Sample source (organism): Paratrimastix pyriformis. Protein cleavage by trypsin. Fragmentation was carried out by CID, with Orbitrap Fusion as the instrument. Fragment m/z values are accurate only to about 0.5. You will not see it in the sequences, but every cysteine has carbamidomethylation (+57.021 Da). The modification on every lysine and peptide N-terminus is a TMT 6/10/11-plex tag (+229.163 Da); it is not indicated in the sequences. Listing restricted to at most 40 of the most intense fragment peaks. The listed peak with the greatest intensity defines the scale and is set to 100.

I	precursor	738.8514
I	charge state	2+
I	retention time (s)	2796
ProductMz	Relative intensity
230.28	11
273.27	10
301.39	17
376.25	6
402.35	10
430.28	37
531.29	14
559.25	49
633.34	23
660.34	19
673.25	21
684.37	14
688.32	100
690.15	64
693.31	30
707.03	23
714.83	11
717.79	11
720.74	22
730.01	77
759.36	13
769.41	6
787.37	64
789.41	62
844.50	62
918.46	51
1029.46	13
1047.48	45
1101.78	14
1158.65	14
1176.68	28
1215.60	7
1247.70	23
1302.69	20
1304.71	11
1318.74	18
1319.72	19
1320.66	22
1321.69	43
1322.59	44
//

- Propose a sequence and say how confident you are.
  AEEEVGPCGGSR
Confidence: 0.99
Alternatives: none

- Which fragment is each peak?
  376.25 y4
633.34 y6
690.15 y7
789.41 y8
918.46 y9
1047.48 y10
1176.68 y11
301.39 b1
430.28 b2
559.25 b3
688.32 b4
787.37 b5
844.50 b6
1101.78 b8
1158.65 b9
1215.60 b10
1302.69 b11
673.25 y7-NH3
1029.46 y10-H2O
769.41 b5-H2O
273.27 a1
402.35 a2
531.29 a3
660.34 a4
759.36 a5
730.01 parent-H2O++